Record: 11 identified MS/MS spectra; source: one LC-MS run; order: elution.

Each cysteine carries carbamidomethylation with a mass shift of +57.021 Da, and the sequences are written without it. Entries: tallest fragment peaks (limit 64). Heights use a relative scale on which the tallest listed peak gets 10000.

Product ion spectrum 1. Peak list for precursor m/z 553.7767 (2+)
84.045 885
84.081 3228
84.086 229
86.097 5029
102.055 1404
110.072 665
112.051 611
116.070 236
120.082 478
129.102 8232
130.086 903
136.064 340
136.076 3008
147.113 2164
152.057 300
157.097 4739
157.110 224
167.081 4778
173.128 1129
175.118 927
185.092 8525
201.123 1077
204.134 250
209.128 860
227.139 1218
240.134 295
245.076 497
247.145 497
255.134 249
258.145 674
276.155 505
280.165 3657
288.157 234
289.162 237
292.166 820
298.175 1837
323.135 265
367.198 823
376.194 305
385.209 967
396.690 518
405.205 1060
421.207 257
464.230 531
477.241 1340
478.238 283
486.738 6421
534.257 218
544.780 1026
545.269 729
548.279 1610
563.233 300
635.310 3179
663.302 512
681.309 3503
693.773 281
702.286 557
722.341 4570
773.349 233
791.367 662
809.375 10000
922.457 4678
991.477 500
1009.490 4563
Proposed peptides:
1. PSLSSSATSNR	secure, 99%
PTMs: none
Monoisotopic mass: 1105.5364 Da
Stretches of unproven order: none
Peak assignments: 175.12 y1 | 289.16 y2 | 376.19 y3 | 477.24 y4 | 548.28 y5 | 635.31 y6 | 722.34 y7 | 809.38 y8 | 922.46 y9 | 1009.49 y10 | 185.09 b2 | 298.18 b3 | 385.21 b4 | 157.11 y1-H2O | 791.37 y8-H2O | 991.48 y10-H2O | 167.08 b2-H2O | 280.17 b3-H2O | 367.20 b4-H2O | 157.10 a2 | 173.13 SL-CO internal | 201.12 SL internal | 288.16 SLS internal | 86.10 immonium L/I

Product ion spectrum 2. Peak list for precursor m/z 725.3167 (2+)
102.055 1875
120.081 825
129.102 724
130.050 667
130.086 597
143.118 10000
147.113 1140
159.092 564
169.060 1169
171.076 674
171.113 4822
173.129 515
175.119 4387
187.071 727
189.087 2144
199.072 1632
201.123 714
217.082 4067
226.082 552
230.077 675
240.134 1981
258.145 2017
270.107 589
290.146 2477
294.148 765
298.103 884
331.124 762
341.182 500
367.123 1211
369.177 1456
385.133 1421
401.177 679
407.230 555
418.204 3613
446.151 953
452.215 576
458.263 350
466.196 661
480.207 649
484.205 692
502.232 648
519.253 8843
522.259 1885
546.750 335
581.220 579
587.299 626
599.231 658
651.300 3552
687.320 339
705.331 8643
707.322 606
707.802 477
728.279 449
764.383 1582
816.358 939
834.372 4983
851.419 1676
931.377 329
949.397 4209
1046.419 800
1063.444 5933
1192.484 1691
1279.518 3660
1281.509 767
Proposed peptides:
1. GLSENDEWTQDR	secure, 99%
PTMs: none
Monoisotopic mass: 1448.6168 Da
Stretches of unproven order: G1-L2
Peak assignments: 175.12 y1 | 290.15 y2 | 418.20 y3 | 519.25 y4 | 705.33 y5 | 834.37 y6 | 949.40 y7 | 1063.44 y8 | 1192.48 y9 | 1279.52 y10 | 171.11 b2 | 258.15 b3 | 931.38 b8 | 401.18 y3-NH3 | 687.32 y5-H2O | 816.36 y6-H2O | 466.20 y7-H2O²⁺ | 1046.42 y8-NH3 | 240.13 b3-H2O | 369.18 b4-H2O | 484.21 b5-NH3 | 599.23 b6-NH3 | 728.28 b7-NH3 | 143.12 a2 | 173.13 LS-CO internal | 189.09 SE-CO internal | 199.07 SE-H2O internal | 201.12 LS internal | 217.08 SE internal | 230.08 ND internal | 331.12 SEN internal | 446.15 SEND internal | 102.06 immonium E | 159.09 immonium W

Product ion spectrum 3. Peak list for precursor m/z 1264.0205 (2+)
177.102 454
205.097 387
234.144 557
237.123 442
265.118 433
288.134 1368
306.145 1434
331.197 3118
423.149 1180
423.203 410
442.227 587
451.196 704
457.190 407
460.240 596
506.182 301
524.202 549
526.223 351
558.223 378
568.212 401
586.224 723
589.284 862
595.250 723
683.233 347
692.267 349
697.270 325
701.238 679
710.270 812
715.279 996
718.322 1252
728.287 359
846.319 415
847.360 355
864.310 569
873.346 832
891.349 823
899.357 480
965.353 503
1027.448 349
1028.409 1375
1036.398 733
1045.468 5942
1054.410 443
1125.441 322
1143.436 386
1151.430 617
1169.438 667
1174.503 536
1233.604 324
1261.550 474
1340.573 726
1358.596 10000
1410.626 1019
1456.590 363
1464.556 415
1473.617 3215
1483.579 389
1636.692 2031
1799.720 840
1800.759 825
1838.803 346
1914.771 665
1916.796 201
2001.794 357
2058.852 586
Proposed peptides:
1. GFTYGSDYYDPSEPTEEEEPSK	secure, 99%
PTMs: none
Monoisotopic mass: 2526.0234 Da
Stretches of unproven order: G1-F2, P14-T15, S21-K22
Peak assignments: 234.14 y2 | 331.20 y3 | 460.24 y4 | 589.28 y5 | 718.32 y6 | 847.36 y7 | 1045.47 y9 | 1174.50 y10 | 1261.55 y11 | 1358.60 y12 | 1473.62 y13 | 1636.69 y14 | 1799.72 y15 | 1914.77 y16 | 2001.79 y17 | 2058.85 y18 | 205.10 b2 | 306.15 b3 | 526.22 b5 | 728.29 b7 | 891.35 b8 | 1054.41 b9 | 1169.44 b10 | 442.23 y4-H2O | 1027.45 y9-H2O | 1340.57 y12-H2O | 1456.59 y13-NH3 | 288.13 b3-H2O | 451.20 b4-H2O | 595.25 b6-H2O | 710.27 b7-H2O | 873.35 b8-H2O | 1036.40 b9-H2O | 1151.43 b10-H2O | 1464.56 b13-H2O | 177.10 a2 | 237.12 TY-CO internal | 265.12 TY internal | 423.15 YGSD internal | 457.19 EPTE internal | 715.28 PTEEEE internal

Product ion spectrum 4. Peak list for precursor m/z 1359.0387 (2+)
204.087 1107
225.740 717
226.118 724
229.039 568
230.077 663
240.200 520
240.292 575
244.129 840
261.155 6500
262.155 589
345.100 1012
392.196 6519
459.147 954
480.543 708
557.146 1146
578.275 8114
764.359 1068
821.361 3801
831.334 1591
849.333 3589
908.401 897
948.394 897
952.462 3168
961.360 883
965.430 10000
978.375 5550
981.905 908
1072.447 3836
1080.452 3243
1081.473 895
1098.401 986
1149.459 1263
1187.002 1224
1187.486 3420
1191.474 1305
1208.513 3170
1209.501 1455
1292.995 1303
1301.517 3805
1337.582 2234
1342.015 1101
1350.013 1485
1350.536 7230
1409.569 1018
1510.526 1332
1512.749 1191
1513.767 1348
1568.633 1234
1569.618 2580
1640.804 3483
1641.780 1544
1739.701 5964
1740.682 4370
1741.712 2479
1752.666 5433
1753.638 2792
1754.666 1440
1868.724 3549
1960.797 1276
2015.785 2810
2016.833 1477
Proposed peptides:
1. DNDNDKFEGNCAEQDGSGWWMNK	secure, 99%
PTMs: only the fixed ones
Monoisotopic mass: 2716.0554 Da
Stretches of unproven order: G9-N10, C11-A12, N22-K23
Peak assignments: 261.16 y2 | 392.20 y3 | 578.28 y4 | 764.36 y5 | 821.36 y6 | 908.40 y7 | 965.43 y8 | 1080.45 y9 | 1208.51 y10 | 1337.58 y11 | 1568.63 y13 | 1739.70 y15 | 1868.72 y16 | 2015.79 y17 | 1072.45 y18²⁺ | 1187.00 y20²⁺ | 1301.52 y22²⁺ | 230.08 b2 | 345.10 b3 | 459.15 b4 | 849.33 b7 | 978.38 b8 | 1149.46 b10 | 1752.67 b15 | 244.13 y2-NH3 | 948.39 y8-NH3 | 1191.47 y10-NH3 | 1293.00 y22-NH3²⁺ | 557.15 b5-NH3 | 831.33 b7-H2O | 961.36 b8-NH3 | 1350.01 precursor-H2O²⁺ | 1350.54 precursor-NH3²⁺

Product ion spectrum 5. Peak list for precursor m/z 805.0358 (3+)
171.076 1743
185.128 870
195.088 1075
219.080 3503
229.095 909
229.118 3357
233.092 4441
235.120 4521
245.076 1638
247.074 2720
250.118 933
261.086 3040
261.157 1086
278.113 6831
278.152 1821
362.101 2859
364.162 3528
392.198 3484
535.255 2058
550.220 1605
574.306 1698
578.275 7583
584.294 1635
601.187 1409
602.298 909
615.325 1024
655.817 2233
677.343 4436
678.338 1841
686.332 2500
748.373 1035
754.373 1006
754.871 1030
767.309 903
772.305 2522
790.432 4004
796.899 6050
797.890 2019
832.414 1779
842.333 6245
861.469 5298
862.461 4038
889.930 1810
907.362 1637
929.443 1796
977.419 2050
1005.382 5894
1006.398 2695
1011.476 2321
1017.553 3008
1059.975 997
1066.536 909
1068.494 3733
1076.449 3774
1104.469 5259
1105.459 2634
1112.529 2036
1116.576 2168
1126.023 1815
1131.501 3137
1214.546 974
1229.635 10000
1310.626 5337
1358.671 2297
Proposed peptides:
1. YNNNEDAPHEPDGVALVWNMK	secure, 99%
PTMs: none
Monoisotopic mass: 2412.0805 Da
Stretches of unproven order: Y1-N2, N4-E5, P11-D12, G13-V14, M20-K21
Peak assignments: 278.15 y2 | 392.20 y3 | 578.28 y4 | 677.34 y5 | 790.43 y6 | 861.47 y7 | 1017.55 y9 | 1229.64 y11 | 615.33 y11²⁺ | 1358.67 y12 | 748.37 y13²⁺ | 796.90 y14²⁺ | 832.41 y15²⁺ | 889.93 y16²⁺ | 1011.48 y18²⁺ | 278.11 b2 | 1068.49 b19²⁺ | 261.09 b2-NH3 | 1059.98 b19-NH3²⁺ | 250.12 a2 | 364.16 a3 | 185.13 AL internal | 229.10 NN internal | 235.12 PH internal | 245.08 ED internal

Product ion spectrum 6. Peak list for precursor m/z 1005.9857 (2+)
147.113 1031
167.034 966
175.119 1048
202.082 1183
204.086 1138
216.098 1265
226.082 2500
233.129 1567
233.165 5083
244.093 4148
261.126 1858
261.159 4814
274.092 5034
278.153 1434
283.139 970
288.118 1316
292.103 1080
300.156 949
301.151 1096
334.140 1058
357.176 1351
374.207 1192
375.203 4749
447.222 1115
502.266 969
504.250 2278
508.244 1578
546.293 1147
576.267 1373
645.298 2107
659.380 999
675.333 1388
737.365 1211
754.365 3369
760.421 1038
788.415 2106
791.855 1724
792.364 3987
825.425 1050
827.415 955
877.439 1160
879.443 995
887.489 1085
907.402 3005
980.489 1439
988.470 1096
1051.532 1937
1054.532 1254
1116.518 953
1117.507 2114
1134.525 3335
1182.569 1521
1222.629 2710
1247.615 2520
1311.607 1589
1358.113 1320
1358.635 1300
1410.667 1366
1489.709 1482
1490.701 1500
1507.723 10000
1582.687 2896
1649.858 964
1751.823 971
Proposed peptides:
1. FLNEPYLQVDFHTEMK	secure, 99%
PTMs: none
Monoisotopic mass: 2009.9557 Da
Stretches of unproven order: F1-L2, Q8-V9, T13-E14
Peak assignments: 147.11 y1 | 278.15 y2 | 508.24 y4 | 645.30 y5 | 792.36 y6 | 907.40 y7 | 1134.53 y9 | 1247.62 y10 | 1410.67 y11 | 1507.72 y12 | 754.37 y12²⁺ | 261.16 b2 | 375.20 b3 | 504.25 b4 | 877.44 b7 | 261.13 y2-NH3 | 1116.52 y9-H2O | 1117.51 y9-NH3 | 1489.71 y12-H2O | 1490.70 y12-NH3 | 988.47 b8-NH3 | 233.17 a2 | 216.10 NE-CO internal | 226.08 NE-H2O internal | 244.09 NE internal | 357.18 LNE internal | 374.21 PYL internal | 502.27 PYLQ internal

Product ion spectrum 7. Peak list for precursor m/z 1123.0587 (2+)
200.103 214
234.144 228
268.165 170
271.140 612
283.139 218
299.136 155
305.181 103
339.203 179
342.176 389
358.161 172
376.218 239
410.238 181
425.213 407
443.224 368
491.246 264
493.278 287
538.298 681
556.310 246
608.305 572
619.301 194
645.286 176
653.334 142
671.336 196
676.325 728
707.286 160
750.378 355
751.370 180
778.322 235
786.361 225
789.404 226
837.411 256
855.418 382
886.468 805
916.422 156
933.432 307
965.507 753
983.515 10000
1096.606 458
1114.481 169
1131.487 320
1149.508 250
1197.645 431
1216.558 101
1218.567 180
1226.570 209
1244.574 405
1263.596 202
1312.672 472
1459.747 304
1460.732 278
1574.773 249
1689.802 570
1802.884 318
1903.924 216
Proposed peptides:
1. AAQATLDDFDTLPPLGQDAASK	secure, 99%
PTMs: none
Monoisotopic mass: 2244.0910 Da
Stretches of unproven order: A1-Q3, S21-K22
Peak assignments: 234.14 y2 | 305.18 y3 | 376.22 y4 | 491.25 y5 | 619.30 y6 | 676.33 y7 | 789.40 y8 | 886.47 y9 | 983.52 y10 | 1096.61 y11 | 1197.65 y12 | 1312.67 y13 | 1459.75 y14 | 1574.77 y15 | 1689.80 y16 | 1802.88 y17 | 1903.92 y18 | 271.14 b3 | 342.18 b4 | 443.22 b5 | 556.31 b6 | 671.34 b7 | 786.36 b8 | 933.43 b9 | 1149.51 b11 | 965.51 y10-H2O | 425.21 b5-H2O | 538.30 b6-H2O | 1131.49 b11-H2O | 1244.57 b12-H2O | 200.10 AQ internal | 268.17 PLG internal | 493.28 PPLGQ internal | 608.31 PPLGQD internal

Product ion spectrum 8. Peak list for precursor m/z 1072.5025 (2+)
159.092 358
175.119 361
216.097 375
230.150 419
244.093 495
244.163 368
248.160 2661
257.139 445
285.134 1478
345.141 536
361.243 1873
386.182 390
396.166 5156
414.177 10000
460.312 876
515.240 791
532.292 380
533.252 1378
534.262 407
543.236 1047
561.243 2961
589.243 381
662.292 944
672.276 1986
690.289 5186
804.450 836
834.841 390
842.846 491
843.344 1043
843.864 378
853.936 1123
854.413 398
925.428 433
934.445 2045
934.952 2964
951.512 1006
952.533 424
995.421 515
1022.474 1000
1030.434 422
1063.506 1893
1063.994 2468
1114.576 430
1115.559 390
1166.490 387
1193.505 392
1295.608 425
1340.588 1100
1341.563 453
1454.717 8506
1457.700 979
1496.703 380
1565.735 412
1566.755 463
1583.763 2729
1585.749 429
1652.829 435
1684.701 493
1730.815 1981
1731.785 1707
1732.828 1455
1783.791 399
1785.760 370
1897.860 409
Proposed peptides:
1. EFHFEPNEYFTNEVLTK	secure, 99%
PTMs: none
Monoisotopic mass: 2142.9898 Da
Stretches of unproven order: E1-F2, P6-E8, T11-E13, T16-K17
Peak assignments: 248.16 y2 | 361.24 y3 | 460.31 y4 | 804.45 y7 | 951.51 y8 | 1114.58 y9 | 1454.72 y12 | 1583.76 y13 | 1730.82 y14 | 934.45 y15²⁺ | 414.18 b3 | 561.24 b4 | 690.29 b5 | 1030.43 b8 | 1193.51 b9 | 1684.70 b13 | 842.85 b13²⁺ | 230.15 y2-H2O | 1565.74 y13-H2O | 925.43 y15-H2O²⁺ | 396.17 b3-H2O | 543.24 b4-H2O | 672.28 b5-H2O | 386.18 a3 | 533.25 a4 | 662.29 a5 | 1063.51 precursor-H2O²⁺ | 1063.99 precursor-NH3²⁺ | 216.10 TN internal | 244.09 NE internal | 257.14 FH-CO internal | 285.13 FH internal | 345.14 TNE internal | 934.95 y15²⁺ iso1

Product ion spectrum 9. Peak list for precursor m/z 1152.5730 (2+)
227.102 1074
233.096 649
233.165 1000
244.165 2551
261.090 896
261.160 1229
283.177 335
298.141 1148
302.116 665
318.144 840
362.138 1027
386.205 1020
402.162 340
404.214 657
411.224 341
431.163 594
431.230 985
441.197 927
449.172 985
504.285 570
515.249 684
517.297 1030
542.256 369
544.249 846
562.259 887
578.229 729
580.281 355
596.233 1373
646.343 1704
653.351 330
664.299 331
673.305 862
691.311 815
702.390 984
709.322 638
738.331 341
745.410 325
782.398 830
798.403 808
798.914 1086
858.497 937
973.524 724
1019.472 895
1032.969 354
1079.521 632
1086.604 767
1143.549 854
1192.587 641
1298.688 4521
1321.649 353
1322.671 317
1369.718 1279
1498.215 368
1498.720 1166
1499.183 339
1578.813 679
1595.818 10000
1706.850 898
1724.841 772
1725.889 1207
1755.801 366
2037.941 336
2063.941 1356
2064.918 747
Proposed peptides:
1. IFSTMEPEAPDLDLVEIEQK	secure, 99%
PTMs: none
Monoisotopic mass: 2303.1243 Da
Stretches of unproven order: I1-F2, S3-M5, P7-E8, P10-D11, E18-K20
Peak assignments: 404.21 y3 | 517.30 y4 | 646.34 y5 | 745.41 y6 | 858.50 y7 | 973.52 y8 | 1086.60 y9 | 1298.69 y11 | 1369.72 y12 | 1595.82 y14 | 798.40 y14²⁺ | 1724.84 y15 | 261.16 b2 | 580.28 b5 | 709.32 b6 | 386.21 y3-H2O | 1706.85 y15-H2O | 431.23 b4-H2O | 691.31 b6-H2O | 233.17 a2 | 227.10 EP internal | 233.10 TM internal | 261.09 ME internal | 298.14 PEA internal | 362.14 TME internal | 441.20 PDLD internal | 449.17 STME internal | 653.35 PDLDLV internal

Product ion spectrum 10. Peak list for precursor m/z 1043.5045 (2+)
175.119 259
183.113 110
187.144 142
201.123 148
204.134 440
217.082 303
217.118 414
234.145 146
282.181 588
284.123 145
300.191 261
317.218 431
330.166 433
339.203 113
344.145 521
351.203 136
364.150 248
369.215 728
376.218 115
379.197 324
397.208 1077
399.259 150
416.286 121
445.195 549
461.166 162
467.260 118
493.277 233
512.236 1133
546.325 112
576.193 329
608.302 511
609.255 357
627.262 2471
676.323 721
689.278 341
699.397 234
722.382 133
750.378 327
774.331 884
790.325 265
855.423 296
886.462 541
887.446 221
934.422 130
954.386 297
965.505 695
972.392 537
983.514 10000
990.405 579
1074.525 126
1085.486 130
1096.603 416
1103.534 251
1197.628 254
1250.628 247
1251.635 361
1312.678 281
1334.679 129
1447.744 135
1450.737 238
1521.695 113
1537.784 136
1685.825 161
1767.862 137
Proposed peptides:
1. [Gln->pyro-Glu]-QATLDDFDTLPPLGQDAASK	secure, 99%
PTMs: cyclisation to pyroglutamate on the N-terminus
Monoisotopic mass: 2084.9902 Da
Stretches of unproven order: Q1-T3, D8-T9, P12-L13, G14-D16, S19-K20
Peak assignments: 234.15 y2 | 376.22 y4 | 676.32 y7 | 886.46 y9 | 983.51 y10 | 1096.60 y11 | 1312.68 y13 | 284.12 b3 | 397.21 b4 | 512.24 b5 | 627.26 b6 | 774.33 b7 | 990.41 b9 | 217.12 y2-NH3 | 965.51 y10-H2O | 379.20 b4-H2O | 609.26 b6-H2O | 972.39 b9-H2O | 1085.49 b10-H2O | 369.22 a4 | 217.08 DT internal | 330.17 TLD internal | 344.15 LDD internal | 364.15 FDT internal | 445.20 TLDD internal | 493.28 PPLGQ internal | 608.30 PPLGQD internal
Probable second peptide in the scan: VTVVFSTVFKDDDDVVIGK (2+), giving 201.12 b2 | 204.13 y2 | 300.19 b3 | 317.22 y3 | 399.26 b4 | 416.29 y4 | 546.33 b5 | 1250.63 y11 | 1450.74 y13 | 1537.78 y14

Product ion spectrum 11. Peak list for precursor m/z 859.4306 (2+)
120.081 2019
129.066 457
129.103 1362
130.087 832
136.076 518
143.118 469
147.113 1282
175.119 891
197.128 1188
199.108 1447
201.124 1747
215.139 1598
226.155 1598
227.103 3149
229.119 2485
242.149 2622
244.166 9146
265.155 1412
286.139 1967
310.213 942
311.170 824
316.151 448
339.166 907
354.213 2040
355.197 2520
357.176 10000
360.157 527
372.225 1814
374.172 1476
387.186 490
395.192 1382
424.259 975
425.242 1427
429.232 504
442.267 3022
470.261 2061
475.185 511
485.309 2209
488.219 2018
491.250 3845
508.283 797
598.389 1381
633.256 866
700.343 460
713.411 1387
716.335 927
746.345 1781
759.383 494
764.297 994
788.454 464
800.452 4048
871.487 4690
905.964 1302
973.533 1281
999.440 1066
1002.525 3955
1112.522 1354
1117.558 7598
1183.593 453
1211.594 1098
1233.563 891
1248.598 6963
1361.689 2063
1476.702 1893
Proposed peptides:
1. AGIDLMDMASDILQPK	secure, 99%
PTMs: none
Monoisotopic mass: 1716.8426 Da
Stretches of unproven order: A1-G2
Peak assignments: 147.11 y1 | 244.17 y2 | 372.23 y3 | 485.31 y4 | 598.39 y5 | 713.41 y6 | 800.45 y7 | 871.49 y8 | 1002.53 y9 | 1117.56 y10 | 1248.60 y11 | 1361.69 y12 | 1476.70 y13 | 129.07 b2 | 242.15 b3 | 357.18 b4 | 470.26 b5 | 716.34 b7 | 1233.56 b12 | 129.10 y1-H2O | 130.09 y1-NH3 | 226.16 y2-H2O | 354.21 y3-H2O | 355.20 y3-NH3 | 339.17 b4-H2O | 442.27 a5 | 201.12 ID-CO internal | 229.12 ID internal | 286.14 GID internal | 316.15 SDI internal | 360.16 DLM internal | 387.19 ASDI internal | 429.23 SDIL internal | 475.19 DLMD internal

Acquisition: Species of origin: Homo sapiens. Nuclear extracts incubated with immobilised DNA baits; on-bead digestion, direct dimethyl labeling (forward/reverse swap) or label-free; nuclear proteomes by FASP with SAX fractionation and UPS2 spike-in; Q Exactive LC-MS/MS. Sample details: material: peripheral blood mononuclear cell nuclear extract; treatment: none (nuclear proteome); extract: nuclear extract, FASP digest; method: label-free, SAX fractionation; fraction: SAX pH 3. These are HCD spectra.